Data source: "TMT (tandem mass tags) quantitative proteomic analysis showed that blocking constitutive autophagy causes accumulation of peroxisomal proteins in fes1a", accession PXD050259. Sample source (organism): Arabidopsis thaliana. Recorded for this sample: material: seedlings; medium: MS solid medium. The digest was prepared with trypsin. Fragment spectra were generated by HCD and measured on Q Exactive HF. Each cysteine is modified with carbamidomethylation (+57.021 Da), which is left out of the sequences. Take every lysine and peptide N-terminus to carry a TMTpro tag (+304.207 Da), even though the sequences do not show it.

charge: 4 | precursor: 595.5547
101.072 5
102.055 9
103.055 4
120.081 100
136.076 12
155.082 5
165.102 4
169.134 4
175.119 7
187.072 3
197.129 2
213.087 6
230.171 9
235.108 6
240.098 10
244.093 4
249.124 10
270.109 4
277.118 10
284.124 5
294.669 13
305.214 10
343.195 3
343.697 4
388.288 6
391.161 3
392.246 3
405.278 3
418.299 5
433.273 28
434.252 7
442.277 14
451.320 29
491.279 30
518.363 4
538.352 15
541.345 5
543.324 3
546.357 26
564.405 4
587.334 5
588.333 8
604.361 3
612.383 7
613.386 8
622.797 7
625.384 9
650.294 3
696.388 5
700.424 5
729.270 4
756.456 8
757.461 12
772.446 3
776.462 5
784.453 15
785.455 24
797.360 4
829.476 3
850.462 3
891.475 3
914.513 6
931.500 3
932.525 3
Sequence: QLPGESDQDFADFSSK
Certainty: 0.99
Next best: nothing close
Error: +0.4 ppm
Intensity explained: 43%
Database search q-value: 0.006
Precursor neutral mass: 2378.190 Da
Order not fixed by the main ion series: P3-E5, S6-D12
Explained peaks: 120.081 imm(F), 451.320 y1, 433.273 b1, 546.357 b2, 538.352 y2, 305.214 cleaved tag, 625.384 y3, 102.055 imm(E), 284.124 PGE internal, 101.072 imm(Q), 518.363 a2, 829.476 b5, 405.278 a1, 772.446 y4, 391.161 QDF internal